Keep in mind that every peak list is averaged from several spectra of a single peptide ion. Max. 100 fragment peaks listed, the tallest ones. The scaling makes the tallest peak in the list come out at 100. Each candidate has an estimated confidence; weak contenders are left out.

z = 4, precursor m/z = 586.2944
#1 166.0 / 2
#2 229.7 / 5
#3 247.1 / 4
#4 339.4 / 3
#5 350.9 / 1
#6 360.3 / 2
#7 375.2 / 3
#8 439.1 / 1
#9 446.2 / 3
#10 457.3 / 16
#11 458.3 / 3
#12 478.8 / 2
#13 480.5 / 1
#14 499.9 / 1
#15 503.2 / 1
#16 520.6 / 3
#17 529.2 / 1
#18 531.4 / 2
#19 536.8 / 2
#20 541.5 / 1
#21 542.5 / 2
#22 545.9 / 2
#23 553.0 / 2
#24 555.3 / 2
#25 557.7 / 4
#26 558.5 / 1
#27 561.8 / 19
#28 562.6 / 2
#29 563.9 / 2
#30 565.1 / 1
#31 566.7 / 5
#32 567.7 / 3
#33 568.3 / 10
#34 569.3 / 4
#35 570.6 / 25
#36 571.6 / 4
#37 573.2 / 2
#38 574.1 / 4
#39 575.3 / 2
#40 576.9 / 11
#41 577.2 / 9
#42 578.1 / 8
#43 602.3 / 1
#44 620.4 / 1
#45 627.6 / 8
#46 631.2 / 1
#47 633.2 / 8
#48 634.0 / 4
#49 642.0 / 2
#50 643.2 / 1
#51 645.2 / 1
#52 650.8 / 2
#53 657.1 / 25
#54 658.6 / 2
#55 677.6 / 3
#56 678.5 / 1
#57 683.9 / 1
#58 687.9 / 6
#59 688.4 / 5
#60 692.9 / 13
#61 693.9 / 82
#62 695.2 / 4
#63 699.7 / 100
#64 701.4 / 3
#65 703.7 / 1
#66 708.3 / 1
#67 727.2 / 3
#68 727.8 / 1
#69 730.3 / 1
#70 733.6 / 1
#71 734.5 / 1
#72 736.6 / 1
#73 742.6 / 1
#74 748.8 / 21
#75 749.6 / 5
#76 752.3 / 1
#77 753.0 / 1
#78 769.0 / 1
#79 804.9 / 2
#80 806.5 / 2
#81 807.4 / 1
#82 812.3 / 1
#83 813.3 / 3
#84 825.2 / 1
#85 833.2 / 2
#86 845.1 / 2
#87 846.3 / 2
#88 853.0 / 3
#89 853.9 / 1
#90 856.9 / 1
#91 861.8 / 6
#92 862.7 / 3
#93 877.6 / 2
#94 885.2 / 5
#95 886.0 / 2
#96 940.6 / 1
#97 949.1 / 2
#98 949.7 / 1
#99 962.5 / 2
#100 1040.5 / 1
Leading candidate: VM(ox)QAQGSQLTNKYAEGYPGKR (0.99)
Chemical formula: C100H160N30O33S; Calculated monoisotopic mass: 2341.1485 Da; Protein: Serine hydroxymethyltransferase (glyA, P0A825); Protein's organism: Escherichia coli; Order not fixed by the main ion series: V1-M2, G6-T10, N11-Y13, A14-Y17, P18-R21
Fragment matches:
- b2, 247.1
- b3, 375.2
- b4, 446.2
- y4, 457.3
- y4+i, 458.3
- y17³⁺ or y11-H2O²⁺, 633.2
- y11²⁺, 642.0
- y18³⁺, 657.1
- y19³⁺, 699.7
- y13²⁺ or y20³⁺, 748.8
- y8, 877.6
- y16²⁺, 885.2

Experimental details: This one is from Escherichia coli. The peptide ions were fragmented by CID. Low-resolution MS/MS; allow 0.5 m/z on fragment masses.